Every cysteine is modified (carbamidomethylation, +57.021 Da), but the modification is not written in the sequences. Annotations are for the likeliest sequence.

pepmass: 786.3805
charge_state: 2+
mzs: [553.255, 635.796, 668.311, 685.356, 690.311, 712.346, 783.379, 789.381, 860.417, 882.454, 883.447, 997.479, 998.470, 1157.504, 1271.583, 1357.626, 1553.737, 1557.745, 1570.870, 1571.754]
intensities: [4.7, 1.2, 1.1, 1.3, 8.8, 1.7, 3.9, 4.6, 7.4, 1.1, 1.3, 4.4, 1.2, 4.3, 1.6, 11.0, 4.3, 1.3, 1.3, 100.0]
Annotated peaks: y4 at 553.255, y5 at 690.311, y6 at 789.381, y7 at 860.417, y8 at 997.479, y9 at 1157.504, y10²⁺ at 635.796, y11 at 1357.626, b6 at 712.346, b7 at 783.379, b8 at 882.454, p at 1571.754
Top hit: TLSLCHAVHFCAR
Reliability: 99%
Other possibilities: none
Modified residues: only the fixed ones | Backbone bonds with an ion: 8 of 12 | Measured neutral mass: 1570.746 Da | Order taken from the database: T1-L2, F10-R13

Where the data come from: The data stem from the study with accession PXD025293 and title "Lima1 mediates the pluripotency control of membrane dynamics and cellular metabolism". Material from Mus musculus was analysed. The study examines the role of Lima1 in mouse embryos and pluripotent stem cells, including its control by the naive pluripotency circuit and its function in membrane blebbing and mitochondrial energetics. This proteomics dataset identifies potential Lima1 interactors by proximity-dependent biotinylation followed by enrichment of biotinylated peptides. Sample details: treatment: proximity-dependent biotinylation of Lima1 interactors; extract: anti-biotin antibody enrichment of biotinylated peptides. Digestion enzyme: trypsin. The measurements were made on timsTOF Pro. These are deconvoluted peaks, so an ion of higher charge, the precursor included, can appear at its 1+ m/z.